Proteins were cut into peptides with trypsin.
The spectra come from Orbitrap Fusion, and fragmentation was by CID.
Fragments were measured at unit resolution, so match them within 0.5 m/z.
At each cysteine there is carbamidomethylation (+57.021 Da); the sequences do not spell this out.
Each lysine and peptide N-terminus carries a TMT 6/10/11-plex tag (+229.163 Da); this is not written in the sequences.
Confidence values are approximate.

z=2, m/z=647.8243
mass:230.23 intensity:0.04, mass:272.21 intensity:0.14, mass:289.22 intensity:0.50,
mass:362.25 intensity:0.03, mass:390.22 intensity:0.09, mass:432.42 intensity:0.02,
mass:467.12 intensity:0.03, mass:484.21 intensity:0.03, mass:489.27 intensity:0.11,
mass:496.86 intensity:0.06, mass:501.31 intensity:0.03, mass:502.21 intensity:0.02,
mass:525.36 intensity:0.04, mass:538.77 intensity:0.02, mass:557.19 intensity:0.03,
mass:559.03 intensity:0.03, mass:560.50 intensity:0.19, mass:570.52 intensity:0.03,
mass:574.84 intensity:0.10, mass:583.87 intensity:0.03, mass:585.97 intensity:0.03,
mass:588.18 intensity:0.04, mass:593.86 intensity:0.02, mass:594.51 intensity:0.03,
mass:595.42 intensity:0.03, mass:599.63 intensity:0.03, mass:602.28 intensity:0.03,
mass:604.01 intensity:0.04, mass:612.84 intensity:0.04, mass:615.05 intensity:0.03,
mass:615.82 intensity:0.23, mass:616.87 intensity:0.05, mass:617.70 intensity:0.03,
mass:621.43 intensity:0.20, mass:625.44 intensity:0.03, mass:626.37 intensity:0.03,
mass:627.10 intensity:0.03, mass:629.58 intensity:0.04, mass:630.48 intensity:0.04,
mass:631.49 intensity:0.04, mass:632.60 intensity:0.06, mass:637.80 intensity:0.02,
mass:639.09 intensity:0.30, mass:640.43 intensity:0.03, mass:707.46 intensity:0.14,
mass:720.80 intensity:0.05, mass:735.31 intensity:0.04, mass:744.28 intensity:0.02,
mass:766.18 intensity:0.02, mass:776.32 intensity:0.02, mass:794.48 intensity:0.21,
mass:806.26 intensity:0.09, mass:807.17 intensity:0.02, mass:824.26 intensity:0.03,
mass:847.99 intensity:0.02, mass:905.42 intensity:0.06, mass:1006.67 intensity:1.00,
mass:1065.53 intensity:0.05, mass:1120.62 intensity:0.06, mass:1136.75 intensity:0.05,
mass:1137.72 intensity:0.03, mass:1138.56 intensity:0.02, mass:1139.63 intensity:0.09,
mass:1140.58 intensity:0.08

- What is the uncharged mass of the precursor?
  1293.634 Da, obtained as 2 × (m/z − 1.00728).

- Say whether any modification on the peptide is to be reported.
  None to report.

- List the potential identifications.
  CVAFSPDNR (confidence 99%)

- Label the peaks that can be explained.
  289.22 [y2] | 501.31 [y4] | 588.18 [y5] | 735.31 [y6] | 806.26 [y7] | 905.42 [y8] | 390.22 [b1] | 489.27 [b2] | 560.50 [b3] | 707.46 [b4] | 794.48 [b5] | 1006.67 [b7] | 1120.62 [b8] | 272.21 [y2-17] | 484.21 [y4-17] | 362.25 [a1] | 639.09 [precursor-18^2+] | 807.17 [y7 M+1]

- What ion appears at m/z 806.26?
  The ion y7 accounts for m/z 806.26: the last 7 residues (AFSPDNR), charge 1+.

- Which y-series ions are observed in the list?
  y2, y4, y5, y6, y7 and y8.

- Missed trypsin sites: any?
  Zero missed sites.

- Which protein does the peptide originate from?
  Guanine nucleotide-binding protein (PAPYR_234, A0ABQ8UVT2), residues 116 to 124.